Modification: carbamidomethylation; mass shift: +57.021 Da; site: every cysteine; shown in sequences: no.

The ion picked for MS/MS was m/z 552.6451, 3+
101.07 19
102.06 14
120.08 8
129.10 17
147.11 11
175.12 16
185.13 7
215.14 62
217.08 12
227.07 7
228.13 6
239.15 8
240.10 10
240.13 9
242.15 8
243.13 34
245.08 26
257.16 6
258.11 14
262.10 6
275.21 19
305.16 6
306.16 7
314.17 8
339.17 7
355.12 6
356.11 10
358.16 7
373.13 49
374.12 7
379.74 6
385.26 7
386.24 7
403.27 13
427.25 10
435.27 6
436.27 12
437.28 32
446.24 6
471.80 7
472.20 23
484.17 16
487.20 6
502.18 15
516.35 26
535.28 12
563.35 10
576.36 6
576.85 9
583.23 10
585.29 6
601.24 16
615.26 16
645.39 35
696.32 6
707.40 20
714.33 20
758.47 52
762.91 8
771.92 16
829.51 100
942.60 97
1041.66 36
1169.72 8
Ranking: {"IEDEQVLALQ[+0.9840]LQKK": "99%"}
Modified residues: deamidation on Q10
Calculated mass: 1654.9142 Da
Precursor mass error: -0.4 ppm
Share of listed intensity explained: 80%
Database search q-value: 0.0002
Neutral mass: 1654.913 Da
Peaks accounted for:
y7	829.51
y8	942.60
a2	215.14
y6	758.47
int(DEQ)	373.13
y9	1041.66
y5	645.39
b2	243.13
y4	516.35
int(ED)	245.08
int(DEQV)	472.20
b6	714.33
y12^2+	707.40
immonium Q	101.07
y2	275.21
y1-H2O	129.10
b5	615.26
y13^2+	771.92
int(EDEQ)	502.18
immonium E	102.06
int(EQ)	258.11
y3	403.27
int(ED-CO)	217.08
y1	147.11
int(LALQ[+0.9840])	427.25
int(EQ-H2O)	240.10
y10-NH3^2+	576.85
int(ALQ[+0.9840])	314.17
y10	1169.72
int(LQ)	242.15
y13-H2O^2+	762.91
b3	358.16
int(ED-H2O)	227.07
int(LA)	185.13
y8^2+	471.80
y3-H2O	385.26
y3-NH3	386.24
int(DEQ-H2O)	355.12
y6^2+	379.74
int(QK)	257.16
b6-H2O	696.32
int(QV)	228.13
b4	487.20

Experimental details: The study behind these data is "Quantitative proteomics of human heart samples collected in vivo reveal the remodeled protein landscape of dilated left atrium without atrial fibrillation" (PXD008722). The sample was prepared from Homo sapiens. Conditions of this sample: material: right atrium biopsy; clinical group: mitral valve regurgitation; fraction: 12. Protein cleavage by trypsin. Fragmentation was carried out by HCD, with Q Exactive as the instrument.